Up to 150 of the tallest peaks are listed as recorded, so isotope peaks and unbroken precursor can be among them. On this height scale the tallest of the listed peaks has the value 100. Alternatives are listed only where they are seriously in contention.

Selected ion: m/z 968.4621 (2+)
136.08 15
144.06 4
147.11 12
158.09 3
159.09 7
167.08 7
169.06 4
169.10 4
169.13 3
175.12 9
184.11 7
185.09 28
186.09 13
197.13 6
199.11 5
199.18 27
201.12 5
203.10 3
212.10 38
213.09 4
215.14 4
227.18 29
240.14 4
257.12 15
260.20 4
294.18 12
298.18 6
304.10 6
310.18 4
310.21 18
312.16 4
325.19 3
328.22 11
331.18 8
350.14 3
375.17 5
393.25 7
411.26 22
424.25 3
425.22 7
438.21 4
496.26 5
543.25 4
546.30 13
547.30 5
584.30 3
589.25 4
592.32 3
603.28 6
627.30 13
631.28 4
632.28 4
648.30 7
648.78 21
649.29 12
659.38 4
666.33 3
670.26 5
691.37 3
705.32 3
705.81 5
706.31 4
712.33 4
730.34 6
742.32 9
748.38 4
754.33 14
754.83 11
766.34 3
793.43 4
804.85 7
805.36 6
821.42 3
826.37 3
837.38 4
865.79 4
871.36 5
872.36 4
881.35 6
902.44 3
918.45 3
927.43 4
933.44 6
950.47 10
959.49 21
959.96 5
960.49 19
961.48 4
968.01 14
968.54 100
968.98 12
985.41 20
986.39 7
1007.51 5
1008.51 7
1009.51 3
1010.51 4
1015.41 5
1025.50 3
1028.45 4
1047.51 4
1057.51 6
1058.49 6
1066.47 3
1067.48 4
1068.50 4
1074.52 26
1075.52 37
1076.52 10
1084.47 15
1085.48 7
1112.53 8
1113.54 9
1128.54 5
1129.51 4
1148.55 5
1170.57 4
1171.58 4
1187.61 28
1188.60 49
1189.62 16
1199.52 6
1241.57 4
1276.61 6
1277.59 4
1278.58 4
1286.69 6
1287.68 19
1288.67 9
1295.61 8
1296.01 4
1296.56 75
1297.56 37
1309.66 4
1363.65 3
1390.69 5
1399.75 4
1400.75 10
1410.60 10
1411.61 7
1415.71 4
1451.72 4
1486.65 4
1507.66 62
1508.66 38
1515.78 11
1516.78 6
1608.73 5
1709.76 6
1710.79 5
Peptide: LLTTPNPDVNEDMAMFK
Probability correct: 0.99
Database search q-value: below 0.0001; Precursor neutral mass: 1934.910 Da; Order not shown by the fragments: none
Matched peaks:
147.11: y1
294.18: y2
425.22: y3
496.26: y4
627.30: y5
742.32: y6
871.36: y7
985.41: y8
1084.47: y9
1199.52: y10
1296.56: y11
648.78: y11++
1410.60: y12
705.81: y12++
1507.66: y13
754.33: y13++
1608.73: y14
804.85: y14++
1709.76: y15
227.18: b2
328.22: b3
1066.47: y9-H2O
310.21: b3-H2O
411.26: b4-H2O
199.18: a2
959.96: precursor-NH3++
312.16: int. PDV
649.29: y11++ M+1
706.31: y12++ M+1
754.83: y13++ M+1
872.36: y7 M+1
1067.48: y9-H2O M+1
1068.50: y9-H2O M+2
1085.48: y9 M+1
1297.56: y11 M+1
1411.61: y12 M+1
1508.66: y13 M+1

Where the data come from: Sample species: Maribacter sp. MAR_2009_72. The proteins underwent trypsin digestion. How were the spectra acquired? On Q Exactive HF, using HCD.